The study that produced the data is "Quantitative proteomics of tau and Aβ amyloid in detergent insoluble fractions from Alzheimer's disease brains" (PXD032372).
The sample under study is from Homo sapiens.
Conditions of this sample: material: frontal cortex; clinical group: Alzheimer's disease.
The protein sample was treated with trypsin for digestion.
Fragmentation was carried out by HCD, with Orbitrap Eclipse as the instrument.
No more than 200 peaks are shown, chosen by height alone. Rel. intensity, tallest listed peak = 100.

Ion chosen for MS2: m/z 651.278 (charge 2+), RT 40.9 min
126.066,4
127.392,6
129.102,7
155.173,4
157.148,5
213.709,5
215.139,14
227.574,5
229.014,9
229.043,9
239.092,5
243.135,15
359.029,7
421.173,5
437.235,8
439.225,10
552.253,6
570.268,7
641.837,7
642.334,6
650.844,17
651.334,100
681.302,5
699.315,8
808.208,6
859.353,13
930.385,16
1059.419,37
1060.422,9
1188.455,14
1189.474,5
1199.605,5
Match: IEEAC(cam)EMYTR [high, 99%]
Mods: carbamidomethylation on C5
Molecular formula: C53H84N14O20S2
Calculated mass: 1300.5428 Da
Explained intensity: 42%
Bond coverage: 7 of 9
Protein: Beta-soluble NSF attachment protein (NAPB, Q9H115)
Taxon: Homo sapiens
Neutral mass: 1300.541 Da
Interpreted peaks:
215.14	a2+
243.14	b2+
421.17	y6-H2O++
439.23	y3+
552.25	y4-H2O+
570.27	y4+
681.30	y5-H2O+
699.32	y5+
859.35	y6+
930.39	y7+
1059.42	y8+
1060.42	y8+ 13C
1188.46	y9+